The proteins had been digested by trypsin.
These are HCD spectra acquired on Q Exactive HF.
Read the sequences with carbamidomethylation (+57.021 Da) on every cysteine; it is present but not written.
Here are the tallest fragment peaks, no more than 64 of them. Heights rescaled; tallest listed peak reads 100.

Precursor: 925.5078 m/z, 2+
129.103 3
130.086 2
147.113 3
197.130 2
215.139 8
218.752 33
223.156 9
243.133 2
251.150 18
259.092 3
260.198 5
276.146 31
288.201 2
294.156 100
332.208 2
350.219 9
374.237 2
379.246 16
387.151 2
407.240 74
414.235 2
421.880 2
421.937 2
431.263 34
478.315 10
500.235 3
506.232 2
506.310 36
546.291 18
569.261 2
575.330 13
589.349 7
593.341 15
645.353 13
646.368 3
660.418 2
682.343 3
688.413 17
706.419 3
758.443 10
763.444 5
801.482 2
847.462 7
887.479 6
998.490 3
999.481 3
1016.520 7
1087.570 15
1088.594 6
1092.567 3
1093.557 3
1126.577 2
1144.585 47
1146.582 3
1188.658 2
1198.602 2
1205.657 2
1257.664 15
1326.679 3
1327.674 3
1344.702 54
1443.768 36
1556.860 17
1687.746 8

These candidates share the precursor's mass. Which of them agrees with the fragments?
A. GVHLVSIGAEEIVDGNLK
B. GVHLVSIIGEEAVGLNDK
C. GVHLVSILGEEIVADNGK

A, namely GVHLVSIGAEEIVDGNLK. Matched ions (b and y): 24 for A, 15 for B and 12 for C.

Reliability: 0.99
Matched peaks: 129.103 is a_2, 130.086 is y_1-NH3, 147.113 is y_1, 215.139 is int EI-CO, 223.156 is int HL-CO, 243.133 is int EI, 251.150 is int HL, 259.092 is int EE, 260.198 is y_2, 276.146 is b_3-H2O, 294.156 is b_3, 350.219 is int VHL, 374.237 is y_3, 379.246 is a_4, 387.151 is int GAEE, 407.240 is b_4, 414.235 is y_4-NH3, 431.263 is y_4, 478.315 is a_5, 506.310 is b_5, 546.291 is y_5, 575.330 is b_6-H2O, 593.341 is b_6, 645.353 is y_6, 688.413 is b_7-H2O, 706.419 is b_7, 758.443 is y_7, 763.444 is b_8, 847.462 is y_16^2, 887.479 is y_8, 999.481 is y_9-NH3, 1016.520 is y_9, 1087.570 is y_10, 1092.567 is b_11, 1126.577 is y_11-H2O, 1144.585 is y_11, 1205.657 is b_12, 1257.664 is y_12, 1326.679 is y_13-H2O, 1327.674 is y_13-NH3, 1344.702 is y_13, 1443.768 is y_14, 1556.860 is y_15